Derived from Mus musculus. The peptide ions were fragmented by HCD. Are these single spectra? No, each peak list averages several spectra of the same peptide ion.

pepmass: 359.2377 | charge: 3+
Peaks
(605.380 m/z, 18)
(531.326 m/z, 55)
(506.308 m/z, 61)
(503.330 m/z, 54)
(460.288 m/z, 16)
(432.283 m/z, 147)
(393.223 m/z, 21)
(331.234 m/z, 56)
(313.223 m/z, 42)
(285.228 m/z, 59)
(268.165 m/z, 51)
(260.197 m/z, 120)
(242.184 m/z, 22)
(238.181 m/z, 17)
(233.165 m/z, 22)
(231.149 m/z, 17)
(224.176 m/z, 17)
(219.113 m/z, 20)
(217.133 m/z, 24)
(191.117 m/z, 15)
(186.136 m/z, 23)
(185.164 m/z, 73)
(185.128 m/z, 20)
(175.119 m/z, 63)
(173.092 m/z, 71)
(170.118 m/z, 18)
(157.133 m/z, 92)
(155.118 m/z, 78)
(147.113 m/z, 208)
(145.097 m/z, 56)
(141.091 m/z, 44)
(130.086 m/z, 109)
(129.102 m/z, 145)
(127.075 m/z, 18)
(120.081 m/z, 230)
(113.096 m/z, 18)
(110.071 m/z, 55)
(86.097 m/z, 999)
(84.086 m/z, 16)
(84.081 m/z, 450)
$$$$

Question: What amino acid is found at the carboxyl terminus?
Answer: K, that is, lysine.

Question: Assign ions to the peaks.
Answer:
147.11 y1 +K
260.20 y2 +I
331.23 y3 +A
432.28 b3 +FRK
129.10 y1-H2O
130.09 y1-NH3
242.18 y2-H2O
313.22 y3-H2O
145.10 TA-CO internal
157.13 AI-CO internal
173.09 TA internal
185.13 AI internal
84.08 Imm-K-NH3
86.10 Imm-L/I
120.08 Imm-F

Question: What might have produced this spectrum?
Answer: FRKLVTAIK [99%]

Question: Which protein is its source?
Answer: Selenoprotein W (Selenow, P63300), residues 73 to 81.

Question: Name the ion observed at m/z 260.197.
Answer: The ion at m/z 260.197 is y2, corresponding to the last 2 residues (IK), charge 1+.

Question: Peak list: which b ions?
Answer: b3.